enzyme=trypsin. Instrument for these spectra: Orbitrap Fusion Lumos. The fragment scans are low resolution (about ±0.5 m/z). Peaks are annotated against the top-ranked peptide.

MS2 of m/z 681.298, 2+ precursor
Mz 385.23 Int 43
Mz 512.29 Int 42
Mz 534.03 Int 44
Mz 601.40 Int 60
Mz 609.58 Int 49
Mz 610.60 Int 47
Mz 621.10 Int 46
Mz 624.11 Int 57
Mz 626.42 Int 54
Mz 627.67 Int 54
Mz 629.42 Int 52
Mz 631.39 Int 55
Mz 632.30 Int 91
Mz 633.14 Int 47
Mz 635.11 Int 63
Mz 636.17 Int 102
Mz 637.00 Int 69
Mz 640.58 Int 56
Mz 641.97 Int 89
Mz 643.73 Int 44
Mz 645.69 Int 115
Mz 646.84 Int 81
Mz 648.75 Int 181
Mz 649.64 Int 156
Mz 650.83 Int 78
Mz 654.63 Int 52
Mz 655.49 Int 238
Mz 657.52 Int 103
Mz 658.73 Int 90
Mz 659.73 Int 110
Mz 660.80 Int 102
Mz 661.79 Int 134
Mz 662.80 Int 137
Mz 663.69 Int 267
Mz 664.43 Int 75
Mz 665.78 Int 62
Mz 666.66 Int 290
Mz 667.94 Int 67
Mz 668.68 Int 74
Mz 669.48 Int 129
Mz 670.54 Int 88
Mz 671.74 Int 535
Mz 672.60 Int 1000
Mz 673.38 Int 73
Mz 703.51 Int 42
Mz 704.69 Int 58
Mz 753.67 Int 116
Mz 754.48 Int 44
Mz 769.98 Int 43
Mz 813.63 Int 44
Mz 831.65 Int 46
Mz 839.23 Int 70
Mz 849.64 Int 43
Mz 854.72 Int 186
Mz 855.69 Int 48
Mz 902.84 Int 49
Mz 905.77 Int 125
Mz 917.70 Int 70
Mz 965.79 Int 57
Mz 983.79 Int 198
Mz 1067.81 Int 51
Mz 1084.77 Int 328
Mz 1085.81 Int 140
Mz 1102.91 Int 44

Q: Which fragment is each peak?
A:
p-H2O^2	672.60
y10	1084.77
y6	666.66
y9	983.79
y8	854.72
y10 isotope	1085.81
y7	753.67
y9-H2O	965.79
y10-NH3	1067.81
y8 isotope	855.69
y7 isotope	754.48

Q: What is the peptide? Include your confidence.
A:
#1 NYTETSGM[Oxidation]DTVK (0.99)

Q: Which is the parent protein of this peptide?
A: Proteasome subunit alpha type (SELMODRAFT_145179, D8QYL1), residues 179 to 190.